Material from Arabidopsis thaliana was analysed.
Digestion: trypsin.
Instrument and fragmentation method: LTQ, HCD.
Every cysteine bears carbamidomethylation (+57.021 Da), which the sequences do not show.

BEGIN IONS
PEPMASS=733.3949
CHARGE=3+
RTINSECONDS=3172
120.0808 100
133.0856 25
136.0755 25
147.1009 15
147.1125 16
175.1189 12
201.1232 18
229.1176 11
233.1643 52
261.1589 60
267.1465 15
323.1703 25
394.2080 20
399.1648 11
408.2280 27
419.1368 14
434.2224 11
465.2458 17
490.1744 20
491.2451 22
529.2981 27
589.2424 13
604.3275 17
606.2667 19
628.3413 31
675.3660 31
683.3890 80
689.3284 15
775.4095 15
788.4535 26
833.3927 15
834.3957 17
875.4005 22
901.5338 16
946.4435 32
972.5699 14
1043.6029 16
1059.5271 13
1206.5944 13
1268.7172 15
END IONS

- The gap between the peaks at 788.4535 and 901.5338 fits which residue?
  The gap comes to 113.0803. The residue that fits is leucine or isoleucine (L/I), residue mass 113.0841.

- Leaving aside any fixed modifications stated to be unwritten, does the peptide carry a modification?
  No, none.

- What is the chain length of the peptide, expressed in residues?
  Length: 21 residues.

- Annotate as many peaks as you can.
  120.08 → imm. F
147.11 → y1
323.17 → int PPQ
394.21 → int PPQA
419.14 → b3-NH3
434.22 → y4
465.25 → int PPQAA
490.17 → b4-NH3
491.25 → y5
589.24 → b5-NH3
604.33 → y6
606.27 → b5
675.37 → y7
683.39 → y14++
788.45 → y8
833.39 → b7
901.53 → y9
972.57 → y10
1043.60 → y11
1268.72 → y13

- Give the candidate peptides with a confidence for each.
  QFCAVINPPQAAILAIGSAEK, probability 0.99